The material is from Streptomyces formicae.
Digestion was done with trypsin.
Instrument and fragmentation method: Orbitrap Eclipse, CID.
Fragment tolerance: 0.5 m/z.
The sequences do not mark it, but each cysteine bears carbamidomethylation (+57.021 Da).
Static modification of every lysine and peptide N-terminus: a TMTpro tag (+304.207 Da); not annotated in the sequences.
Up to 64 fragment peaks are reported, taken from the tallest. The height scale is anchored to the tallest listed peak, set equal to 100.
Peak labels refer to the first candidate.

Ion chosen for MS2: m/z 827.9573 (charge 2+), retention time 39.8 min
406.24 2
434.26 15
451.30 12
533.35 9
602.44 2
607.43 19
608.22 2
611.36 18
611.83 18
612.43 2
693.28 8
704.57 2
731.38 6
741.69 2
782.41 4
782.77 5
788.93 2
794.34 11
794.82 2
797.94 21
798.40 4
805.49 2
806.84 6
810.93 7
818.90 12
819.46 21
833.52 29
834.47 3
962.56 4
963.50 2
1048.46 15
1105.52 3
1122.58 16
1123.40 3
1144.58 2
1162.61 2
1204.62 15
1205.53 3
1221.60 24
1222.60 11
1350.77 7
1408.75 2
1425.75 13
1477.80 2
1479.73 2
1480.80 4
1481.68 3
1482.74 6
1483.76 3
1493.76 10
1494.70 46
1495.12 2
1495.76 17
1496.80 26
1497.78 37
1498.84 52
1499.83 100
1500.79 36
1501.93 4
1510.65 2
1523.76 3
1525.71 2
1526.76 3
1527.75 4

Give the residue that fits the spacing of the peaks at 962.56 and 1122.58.
It works out to 160.02, which fits cysteine (C) with carbamidomethylation (residue mass 160.03).

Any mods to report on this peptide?
No reportable modification.

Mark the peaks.
y1 +K at 451.30, y2 +R at 607.43, y4 +PE at 833.52, y5 +E at 962.56, y6 +C at 1122.58, y7 +V at 1221.60, y7 2+ at 611.83, b1 +E at 434.26, b2 +V at 533.35, b3 +C at 693.28, b6 +EPE at 1048.46, b7 +R at 1204.62, y6-NH3 at 1105.52, a1 at 406.24, precursor-H2O 2+ at 818.90, y4 isotope at 834.47, y5 isotope at 963.50, y6 isotope at 1123.40, b7 isotope at 1205.53, y7 isotope at 1222.60

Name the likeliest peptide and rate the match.
EVCEPERK (99%)

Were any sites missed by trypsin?
The missed-cleavage count is 1, with no cut after R7.

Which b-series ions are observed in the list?
b1, b2, b3, b6 and b7.

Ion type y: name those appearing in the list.
y1, y2, y4, y5, y6 and y7.